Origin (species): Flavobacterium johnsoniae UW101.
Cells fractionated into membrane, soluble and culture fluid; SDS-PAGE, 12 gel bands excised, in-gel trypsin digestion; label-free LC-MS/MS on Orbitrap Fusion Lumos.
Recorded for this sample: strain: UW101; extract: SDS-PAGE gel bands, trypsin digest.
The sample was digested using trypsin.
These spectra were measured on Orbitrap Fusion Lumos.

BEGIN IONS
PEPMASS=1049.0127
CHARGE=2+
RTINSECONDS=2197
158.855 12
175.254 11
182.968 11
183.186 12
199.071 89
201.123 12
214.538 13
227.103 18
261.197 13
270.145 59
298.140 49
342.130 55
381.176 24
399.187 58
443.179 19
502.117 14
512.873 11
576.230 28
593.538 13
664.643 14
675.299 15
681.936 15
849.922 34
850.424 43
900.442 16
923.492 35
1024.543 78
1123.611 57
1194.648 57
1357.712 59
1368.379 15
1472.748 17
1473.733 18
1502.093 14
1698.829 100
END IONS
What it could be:
- [Delta:H(2)C(2)]-DGVTPEDYAVTYEQSIRK: 85%
Theoretical neutral mass: 2096.0062 Da
Explained intensity: 83%
Backbone bonds with an ion: 9 of 17
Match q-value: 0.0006
Observed mass: 2096.011 Da
Order not fixed by the main ion series: D1-G2, P5-E6, Y12-K18
Identified fragments: {"199.071": "b2", "201.123": "internal-VT", "227.103": "internal-PE", "270.145": "a3", "298.140": "b3", "342.130": "internal-PED", "381.176": "b4-H2O", "399.187": "b4", "443.179": "internal-TPED", "576.230": "internal-PEDYA", "675.299": "internal-PEDYAV", "849.922": "y14(2+)", "850.424": "y14(2+) isotope", "900.442": "y15(2+)", "923.492": "y7", "1024.543": "y8", "1123.611": "y9", "1194.648": "y10", "1357.712": "y11", "1472.748": "y12", "1698.829": "y14"}